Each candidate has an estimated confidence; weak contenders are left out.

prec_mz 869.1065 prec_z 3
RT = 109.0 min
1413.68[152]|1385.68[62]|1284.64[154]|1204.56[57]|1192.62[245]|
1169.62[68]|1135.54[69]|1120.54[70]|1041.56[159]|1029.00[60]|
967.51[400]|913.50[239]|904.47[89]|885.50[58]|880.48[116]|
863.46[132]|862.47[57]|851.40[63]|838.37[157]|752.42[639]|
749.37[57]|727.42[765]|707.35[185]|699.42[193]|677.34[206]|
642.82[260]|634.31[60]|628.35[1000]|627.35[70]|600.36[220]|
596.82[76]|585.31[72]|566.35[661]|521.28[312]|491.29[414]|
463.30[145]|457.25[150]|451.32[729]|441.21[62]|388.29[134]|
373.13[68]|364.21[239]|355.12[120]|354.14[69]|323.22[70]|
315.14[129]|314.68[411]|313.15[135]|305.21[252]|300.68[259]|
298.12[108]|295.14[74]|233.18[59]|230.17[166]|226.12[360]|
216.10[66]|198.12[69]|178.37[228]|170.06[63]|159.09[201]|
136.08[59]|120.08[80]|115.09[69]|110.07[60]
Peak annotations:
451.32  y1+
566.35  y2+
752.42  y3+
880.48  y4+
967.51  y5+
1192.62  y7+
596.82  y7++
491.29  b1+
628.35  b2+
314.68  b2++
727.42  b3+
364.21  b3++
913.50  b4+
457.25  b4++
1041.56  b5+
521.28  b5++
1169.62  b6+
585.31  b6++
1284.64  b7+
642.82  b7++
1413.68  b8+
707.35  b8++
862.47  y4-H2O+
863.46  y4-NH3+
634.31  b7-NH3++
463.30  a1+
600.36  a2+
699.42  a3+
885.50  a4+
1385.68  a8+
198.12  internal PQ-CO
216.10  internal QS
226.12  internal PQ
295.14  internal PQS-H2O
313.15  internal PQS
315.14  internal WQ
355.12  internal QDE-H2O
373.13  internal QDE
441.21  internal PQSQ
110.07  imm(H)
159.09  imm(W)
305.21  intact tag
Candidate peptides: {"(+304.21)-WHVWQQDEPQSQWDK(+304.21)": "almost certain, 99%"}
Molecular formula: C107[13C]14H171N27[15N]4O33; Explained intensity: 82%; Backbone bonds with an ion: 13 of 14; Protein: Apolipoprotein A-I (Apoa1, Q00623); Residues whose order the peaks leave open: P9-Q10

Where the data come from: Material from Mus musculus was analysed. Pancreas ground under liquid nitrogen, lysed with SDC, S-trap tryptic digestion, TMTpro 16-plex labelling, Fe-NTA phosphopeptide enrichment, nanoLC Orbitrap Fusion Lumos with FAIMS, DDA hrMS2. The sample: material: pancreas tissue; extract: phosphopeptide enrichment (Fe-NTA). Peptides were generated by digestion with trypsin. Fragmentation was carried out by HCD, with Orbitrap Fusion Lumos as the instrument.